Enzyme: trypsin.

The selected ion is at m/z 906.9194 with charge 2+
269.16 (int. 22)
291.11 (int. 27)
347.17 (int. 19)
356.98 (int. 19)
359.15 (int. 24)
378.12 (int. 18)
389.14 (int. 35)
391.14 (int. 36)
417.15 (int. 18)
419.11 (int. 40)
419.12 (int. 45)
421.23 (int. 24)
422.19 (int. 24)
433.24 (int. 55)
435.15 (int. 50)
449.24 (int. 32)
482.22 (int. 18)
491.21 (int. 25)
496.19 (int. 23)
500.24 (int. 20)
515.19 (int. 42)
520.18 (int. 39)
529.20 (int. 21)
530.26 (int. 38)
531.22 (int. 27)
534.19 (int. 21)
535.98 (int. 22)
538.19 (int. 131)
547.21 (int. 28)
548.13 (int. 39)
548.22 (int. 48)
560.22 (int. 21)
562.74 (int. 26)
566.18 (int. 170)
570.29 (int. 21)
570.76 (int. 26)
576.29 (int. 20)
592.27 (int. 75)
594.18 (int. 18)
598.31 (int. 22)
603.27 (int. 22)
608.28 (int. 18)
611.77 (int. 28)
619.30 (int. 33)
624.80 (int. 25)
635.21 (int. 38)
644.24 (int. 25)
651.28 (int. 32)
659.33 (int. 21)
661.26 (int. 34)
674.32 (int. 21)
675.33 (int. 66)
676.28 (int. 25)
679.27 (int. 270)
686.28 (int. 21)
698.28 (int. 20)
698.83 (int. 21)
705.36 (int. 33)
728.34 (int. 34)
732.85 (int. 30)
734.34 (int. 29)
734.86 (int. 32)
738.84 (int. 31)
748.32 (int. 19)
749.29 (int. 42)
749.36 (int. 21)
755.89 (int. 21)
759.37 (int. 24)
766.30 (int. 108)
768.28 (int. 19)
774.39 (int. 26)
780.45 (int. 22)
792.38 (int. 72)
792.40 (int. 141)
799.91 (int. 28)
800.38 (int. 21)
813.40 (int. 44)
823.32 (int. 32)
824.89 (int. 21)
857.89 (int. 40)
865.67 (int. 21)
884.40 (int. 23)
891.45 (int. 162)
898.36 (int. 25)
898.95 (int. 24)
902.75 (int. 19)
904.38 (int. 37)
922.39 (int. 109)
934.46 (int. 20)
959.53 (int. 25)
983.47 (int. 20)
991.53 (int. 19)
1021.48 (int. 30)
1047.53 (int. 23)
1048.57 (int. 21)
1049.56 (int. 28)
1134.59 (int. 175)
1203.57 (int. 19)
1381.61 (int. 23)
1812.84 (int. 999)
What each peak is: internal IC[Carbamidomethyl]D = 389.14, b4 = 419.12, a5 = 538.19, b5 = 566.18, y5 = 592.27, b6-H2O = 661.26, b6 = 679.27, y6 = 705.36, b7 = 766.30, y7-H2O = 774.39, y7 = 792.40, b8 = 823.32, y8 = 891.45, b9-H2O = 904.38, b9 = 922.39, b10 = 1021.48, y10 = 1047.53, y11 = 1134.59, b12-H2O = 1203.57, b13 = 1381.61, prec = 1812.84
Matches:
  GMDDFISGVVSIC[Carbamidomethyl]DAVK [99%]
Modified residues: carbamidomethylation on C13 | Error: -10.5 ppm | Bonds covered: 10 of 16 | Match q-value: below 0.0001 | Precursor neutral mass: 1811.824 Da | Order not shown by the fragments: G1-D4, D14-K17